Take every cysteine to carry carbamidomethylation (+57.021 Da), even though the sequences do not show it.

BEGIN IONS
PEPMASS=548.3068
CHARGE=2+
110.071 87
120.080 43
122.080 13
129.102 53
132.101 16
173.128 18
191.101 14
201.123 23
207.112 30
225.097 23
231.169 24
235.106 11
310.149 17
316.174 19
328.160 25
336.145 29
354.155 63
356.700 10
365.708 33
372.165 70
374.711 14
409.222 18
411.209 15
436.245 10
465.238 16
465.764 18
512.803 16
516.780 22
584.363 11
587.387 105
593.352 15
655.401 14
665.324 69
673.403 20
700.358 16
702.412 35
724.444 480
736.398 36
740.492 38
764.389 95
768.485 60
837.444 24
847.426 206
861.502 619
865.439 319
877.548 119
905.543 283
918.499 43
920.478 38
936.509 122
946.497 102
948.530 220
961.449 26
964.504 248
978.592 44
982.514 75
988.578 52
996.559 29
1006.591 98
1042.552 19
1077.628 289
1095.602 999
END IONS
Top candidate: FSHHRVTVL
Confidence in the match: 0.99
Mass error: +0.5 ppm | Intensity explained: 71% | Source protein: Beta-alanine-activating enzyme (AASDH, Q4L235) | Observed mass: 1094.599 Da | Order not fixed by the main ion series: none
Fragment annotation: 132.101 -> y1 +L, 231.169 -> y2 +V, 587.387 -> y5 +RVT, 724.444 -> y6 +H, 861.502 -> y7 +H, 948.530 -> y8 +S, 235.106 -> b2 +FS, 372.165 -> b3 +H, 665.324 -> b5 +HR, 764.389 -> b6 +V, 865.439 -> b7 +T, 964.504 -> b8 +V, 465.764 -> y8-H2O++, 354.155 -> b3-H2O, 847.426 -> b7-H2O, 946.497 -> b8-H2O, 207.112 -> a2, 736.398 -> a6, 837.444 -> a7, 936.509 -> a8, 1095.602 -> precursor, 173.128 -> int(VT-CO), 201.123 -> int(VT), 225.097 -> int(SH), 110.071 -> H immonium, 120.080 -> F immonium

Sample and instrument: The sample: organism: Homo sapiens infected with Mycobacterium bovis BCG; strain: THP-1; material: macrophage-like cells (PMA-differentiated); treatment: infection with BCG-GFP; extract: HLA class I-bound peptides (W6/32 immunoprecipitation); fraction: pooled odd HPLC fractions. Prep note: protease digestion skipped. Data were collected on Orbitrap Fusion Lumos.